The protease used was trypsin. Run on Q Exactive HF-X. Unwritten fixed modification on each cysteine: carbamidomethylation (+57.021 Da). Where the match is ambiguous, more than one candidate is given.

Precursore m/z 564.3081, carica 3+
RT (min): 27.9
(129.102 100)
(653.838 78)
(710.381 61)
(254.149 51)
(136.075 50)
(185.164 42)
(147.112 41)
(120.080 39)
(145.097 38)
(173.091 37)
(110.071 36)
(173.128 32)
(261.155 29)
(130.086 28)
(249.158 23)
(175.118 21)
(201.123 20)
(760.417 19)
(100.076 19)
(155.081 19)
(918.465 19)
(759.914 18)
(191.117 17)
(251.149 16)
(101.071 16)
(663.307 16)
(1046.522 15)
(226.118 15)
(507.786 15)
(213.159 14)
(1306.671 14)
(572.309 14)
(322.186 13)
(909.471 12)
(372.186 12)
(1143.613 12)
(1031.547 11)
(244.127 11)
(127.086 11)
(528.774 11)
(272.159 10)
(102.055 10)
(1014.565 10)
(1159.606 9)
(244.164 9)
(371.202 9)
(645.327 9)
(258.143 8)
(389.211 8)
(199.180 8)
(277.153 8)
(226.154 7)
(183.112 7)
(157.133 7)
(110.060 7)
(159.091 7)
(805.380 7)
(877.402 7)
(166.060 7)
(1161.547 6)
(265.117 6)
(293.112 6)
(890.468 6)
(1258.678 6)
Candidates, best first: {"ATVIYEGERVAIQNK": 0.99}
Modifications: none
Chemical formula: C74H123N21O24
Precursor error: -1.5 ppm
Measured neutral mass: 1689.902 Da
Residues the ladder does not order: A1-T2, G7-I12
Assigned peaks: 101.071 -> imm(Q), 102.055 -> imm(E), 129.102 -> y1-H2O, 130.086 -> y1-NH3, 136.075 -> imm(Y), 145.097 -> a2, 147.112 -> y1, 155.081 -> b2-H2O, 173.091 -> b2, 173.128 -> int. TV-CO, 183.112 -> int. TV-H2O, 185.164 -> int. VI-CO, 201.123 -> int. TV, 213.159 -> int. VI, 244.127 -> y2-NH3, 244.164 -> a3, 249.158 -> int. IY-CO, 254.149 -> b3-H2O, 261.155 -> y2, 265.117 -> int. YE-CO, 272.159 -> b3, 277.153 -> int. IY, 293.112 -> int. YE, 371.202 -> y3-H2O, 372.186 -> y3-NH3, 389.211 -> y3, 507.786 -> y9++, 572.309 -> y10++, 645.327 -> y11-NH3++, 653.838 -> y11++, 710.381 -> y12++, 759.914 -> y13++, 760.417 -> y13++ 13C, 1014.565 -> y9, 1143.613 -> y10, 1306.671 -> y11